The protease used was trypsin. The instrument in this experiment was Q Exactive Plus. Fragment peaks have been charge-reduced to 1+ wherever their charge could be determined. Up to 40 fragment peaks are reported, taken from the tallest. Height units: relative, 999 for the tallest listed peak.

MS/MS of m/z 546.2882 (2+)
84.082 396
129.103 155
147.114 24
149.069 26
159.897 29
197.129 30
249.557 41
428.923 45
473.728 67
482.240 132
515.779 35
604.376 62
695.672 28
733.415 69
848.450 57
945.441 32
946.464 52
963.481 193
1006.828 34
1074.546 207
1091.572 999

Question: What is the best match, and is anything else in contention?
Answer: KDDETLSRK, 99%

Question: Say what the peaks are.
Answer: 84.082 Imm-K-NH3 | 129.103 y1-H2O | 147.114 y1 | 473.728 y8-NH3²⁺ | 482.240 y8²⁺ | 604.376 y5 | 733.415 y6 | 848.450 y7 | 946.464 y8-NH3 | 963.481 y8 | 1091.572 prec

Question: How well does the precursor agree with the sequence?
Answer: Taking 546.2882 as the calculated m/z, the error equals 0.0 ppm.